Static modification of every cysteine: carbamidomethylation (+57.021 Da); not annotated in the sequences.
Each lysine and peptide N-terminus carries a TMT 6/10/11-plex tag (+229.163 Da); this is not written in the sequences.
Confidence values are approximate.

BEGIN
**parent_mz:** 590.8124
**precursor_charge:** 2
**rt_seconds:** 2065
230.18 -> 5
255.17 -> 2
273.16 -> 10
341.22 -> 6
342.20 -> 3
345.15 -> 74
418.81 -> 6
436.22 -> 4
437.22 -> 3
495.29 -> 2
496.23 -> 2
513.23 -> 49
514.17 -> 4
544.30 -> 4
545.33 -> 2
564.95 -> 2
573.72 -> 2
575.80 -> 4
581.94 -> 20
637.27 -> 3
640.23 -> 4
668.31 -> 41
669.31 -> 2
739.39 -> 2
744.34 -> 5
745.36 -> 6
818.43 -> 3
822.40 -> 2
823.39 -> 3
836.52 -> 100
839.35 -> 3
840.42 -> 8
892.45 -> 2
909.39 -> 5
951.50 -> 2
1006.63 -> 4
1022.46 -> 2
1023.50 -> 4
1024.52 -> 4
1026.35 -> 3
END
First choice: DPPEPGSPR
ID confidence: very strong
Close rivals: none found
Modifications: only the fixed ones; Elemental formula: C48[13C]4H82N13[15N]O17; Calculated mass: 1179.6087 Da; Error: +1.3 ppm; Backbone bonds with an ion: 5 of 8; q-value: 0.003; Protein's organism: Homo sapiens; Precursor neutral mass: 1179.610 Da; Order taken from the database: P3-E4, P5-G6, P8-R9
Peak identities: y(8) (836.52) | b(1) (345.15) | y(5) (513.23) | b(4) (668.31) | precursor-H2O 2+ (581.94) | y(8) 2+ (418.81) | y(3)-H2O (341.22) | b(7) (909.39) | y(5) 13C (514.17) | y(8)-H2O (818.43) | b(4) 13C (669.31) | b(6) (822.40) | y(7) (739.39) | y(5)-H2O (495.29) | y(2)-NH3 (255.17)

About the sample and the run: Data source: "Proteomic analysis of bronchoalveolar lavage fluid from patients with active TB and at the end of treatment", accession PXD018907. Sample species: Homo sapiens. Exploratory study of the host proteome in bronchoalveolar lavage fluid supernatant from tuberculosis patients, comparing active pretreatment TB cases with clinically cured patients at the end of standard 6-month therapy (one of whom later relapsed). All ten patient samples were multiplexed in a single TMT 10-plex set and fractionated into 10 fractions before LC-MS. The digesting enzyme was trypsin. The peptide ions were fragmented by CID; the mass spectrometer was Orbitrap Fusion Lumos. Fragment m/z values are accurate only to about 0.5.